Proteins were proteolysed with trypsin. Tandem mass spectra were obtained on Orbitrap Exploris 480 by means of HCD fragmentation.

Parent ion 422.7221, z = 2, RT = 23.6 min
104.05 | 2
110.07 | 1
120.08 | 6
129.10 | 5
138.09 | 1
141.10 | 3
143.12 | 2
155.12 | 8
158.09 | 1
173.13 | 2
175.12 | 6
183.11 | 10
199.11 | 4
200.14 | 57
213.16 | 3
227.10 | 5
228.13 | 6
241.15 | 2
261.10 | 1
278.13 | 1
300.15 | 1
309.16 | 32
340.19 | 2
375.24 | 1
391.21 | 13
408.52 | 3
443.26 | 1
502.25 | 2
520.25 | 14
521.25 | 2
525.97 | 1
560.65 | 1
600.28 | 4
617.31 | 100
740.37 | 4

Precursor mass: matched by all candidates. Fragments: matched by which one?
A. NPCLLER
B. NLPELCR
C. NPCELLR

Select B (NLPELCR). Matching b and y ions: 1 for A, 7 for B and 1 for C.

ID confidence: 99%
Annotated peaks: y_1-17 (158.09), y_1 (175.12), internal-PE-28 (199.11), a_2 (200.14), internal-PE (227.10), b_2 (228.13), y_2-17 (261.10), y_2 (278.13), y_5-18^2 (300.15), y_5^2 (309.16), internal-LPE (340.19), y_3 (391.21), y_4-18 (502.25), y_4 (520.25), y_5-17 (600.28), y_5 (617.31)